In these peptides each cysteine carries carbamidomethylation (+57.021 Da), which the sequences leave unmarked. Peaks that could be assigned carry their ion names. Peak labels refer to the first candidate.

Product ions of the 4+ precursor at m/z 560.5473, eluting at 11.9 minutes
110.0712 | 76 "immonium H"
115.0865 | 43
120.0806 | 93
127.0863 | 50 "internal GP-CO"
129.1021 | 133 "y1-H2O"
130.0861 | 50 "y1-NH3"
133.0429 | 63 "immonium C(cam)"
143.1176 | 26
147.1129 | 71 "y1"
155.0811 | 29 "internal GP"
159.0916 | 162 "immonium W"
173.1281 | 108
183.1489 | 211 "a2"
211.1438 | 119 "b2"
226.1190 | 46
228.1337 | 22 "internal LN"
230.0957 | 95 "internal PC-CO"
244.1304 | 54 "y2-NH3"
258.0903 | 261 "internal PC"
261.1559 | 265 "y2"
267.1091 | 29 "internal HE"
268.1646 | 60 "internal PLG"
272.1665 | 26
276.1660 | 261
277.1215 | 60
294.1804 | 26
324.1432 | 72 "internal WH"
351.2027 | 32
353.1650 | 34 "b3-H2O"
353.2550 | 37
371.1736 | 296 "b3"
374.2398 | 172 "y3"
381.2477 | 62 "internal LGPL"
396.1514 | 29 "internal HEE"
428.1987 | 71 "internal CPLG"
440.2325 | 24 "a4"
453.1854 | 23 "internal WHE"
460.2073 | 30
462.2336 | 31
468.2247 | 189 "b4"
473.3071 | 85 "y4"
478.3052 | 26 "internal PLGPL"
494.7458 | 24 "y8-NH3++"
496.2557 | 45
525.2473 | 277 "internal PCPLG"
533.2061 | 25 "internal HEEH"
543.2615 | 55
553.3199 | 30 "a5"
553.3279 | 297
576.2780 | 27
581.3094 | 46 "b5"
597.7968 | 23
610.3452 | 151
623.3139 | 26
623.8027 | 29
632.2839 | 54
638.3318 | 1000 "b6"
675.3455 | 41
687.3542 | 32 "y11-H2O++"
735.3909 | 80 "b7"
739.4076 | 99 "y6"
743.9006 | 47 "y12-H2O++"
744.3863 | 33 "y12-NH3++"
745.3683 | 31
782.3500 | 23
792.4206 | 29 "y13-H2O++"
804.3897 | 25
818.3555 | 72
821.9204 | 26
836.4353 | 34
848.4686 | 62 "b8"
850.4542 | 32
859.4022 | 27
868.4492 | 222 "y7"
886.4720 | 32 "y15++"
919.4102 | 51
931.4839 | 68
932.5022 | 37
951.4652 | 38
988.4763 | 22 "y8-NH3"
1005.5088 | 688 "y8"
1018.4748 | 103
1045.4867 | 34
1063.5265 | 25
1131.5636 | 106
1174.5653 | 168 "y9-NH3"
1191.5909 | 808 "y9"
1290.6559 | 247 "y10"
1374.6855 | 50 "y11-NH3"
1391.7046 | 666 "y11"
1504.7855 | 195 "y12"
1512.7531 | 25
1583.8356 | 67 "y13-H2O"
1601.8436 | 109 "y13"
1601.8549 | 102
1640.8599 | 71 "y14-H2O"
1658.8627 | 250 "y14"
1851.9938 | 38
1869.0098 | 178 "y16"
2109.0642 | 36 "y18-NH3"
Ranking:
1. LPCPLGPLTVWHEEHVLNK (99%)
Monoisotopic mass: 2238.1619 Da
Precursor mass error: -0.8 ppm
Intensity explained: 77%
Measured neutral mass: 2238.160 Da
Residues the ladder does not order: L1-P2, E14-H15

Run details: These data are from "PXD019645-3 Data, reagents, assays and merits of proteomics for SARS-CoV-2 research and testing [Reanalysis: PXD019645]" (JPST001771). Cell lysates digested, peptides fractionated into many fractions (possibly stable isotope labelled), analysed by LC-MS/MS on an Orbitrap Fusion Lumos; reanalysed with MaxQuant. Conditions of this sample: material: cells. Proteins were subjected to digestion with trypsin. Spectra were acquired on Orbitrap Fusion Lumos.